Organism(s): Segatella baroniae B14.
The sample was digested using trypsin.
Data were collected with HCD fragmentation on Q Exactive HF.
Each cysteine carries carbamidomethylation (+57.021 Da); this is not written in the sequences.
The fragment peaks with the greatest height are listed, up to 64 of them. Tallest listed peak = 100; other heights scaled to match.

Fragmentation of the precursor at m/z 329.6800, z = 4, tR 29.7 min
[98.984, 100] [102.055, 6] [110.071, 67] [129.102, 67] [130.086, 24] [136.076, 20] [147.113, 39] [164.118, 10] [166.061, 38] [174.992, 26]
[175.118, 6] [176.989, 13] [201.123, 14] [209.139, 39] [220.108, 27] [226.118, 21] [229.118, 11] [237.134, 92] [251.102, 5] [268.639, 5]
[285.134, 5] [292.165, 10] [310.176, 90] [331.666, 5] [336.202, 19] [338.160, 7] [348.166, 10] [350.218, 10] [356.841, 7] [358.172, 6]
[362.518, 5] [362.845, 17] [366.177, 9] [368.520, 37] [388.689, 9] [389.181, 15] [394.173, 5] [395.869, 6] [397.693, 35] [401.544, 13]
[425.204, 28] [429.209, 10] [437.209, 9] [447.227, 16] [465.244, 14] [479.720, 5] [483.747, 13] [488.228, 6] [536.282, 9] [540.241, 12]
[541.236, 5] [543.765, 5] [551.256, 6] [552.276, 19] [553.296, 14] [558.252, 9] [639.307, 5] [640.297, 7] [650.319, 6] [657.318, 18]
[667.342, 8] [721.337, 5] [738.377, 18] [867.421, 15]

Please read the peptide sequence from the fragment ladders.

The precursor m/z of 329.6800 at charge 4+ translates to a neutral mass of 1314.691 Da.

The y ladder begins at 19.018 (water plus a proton) and is read from the C-terminus:
y1 147.113: +128.095 = K
y2 310.176: +163.063 = Y
y3 425.204: +115.028 = D
y4 553.296: +128.092 = K
y5 667.342: +114.046 = N
y6 738.377: +71.035 = A
y7 867.421: +129.044 = E
MH+ - last y ion: 448.28 = a gap, not read here

Putting the steps together: [gap 448.28]EANKDYK. This is not a full sequence.

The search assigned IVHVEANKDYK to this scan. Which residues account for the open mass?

448.28 Da is IVHV, whose residues add up to 448.280.
The whole peptide comes to 1314.693 Da, against 1314.691 measured.

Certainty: 99%
Annotated peaks: y1 = 147.113 | y2 = 310.176 | y3 = 425.204 | y4 = 553.296 | y5 = 667.342 | y6 = 738.377 | y7 = 867.421 | y8²⁺ = 483.747 | y9²⁺ = 552.276 | y9³⁺ = 368.520 | y10³⁺ = 401.544 | b3 = 350.218 | y1-H2O = 129.102 | y1-NH3 = 130.086 | y2-H2O = 292.165 | y4-NH3²⁺ = 268.639 | y5-NH3 = 650.319 | y9-NH3²⁺ = 543.765 | int VHV = 336.202 | int HVE-H2O = 348.166 | int NKD = 358.172 | int HVE = 366.177 | int ANKD = 429.209 | int VHVE = 465.244 | Imm-E = 102.055 | Imm-H = 110.071 | Imm-Y = 136.076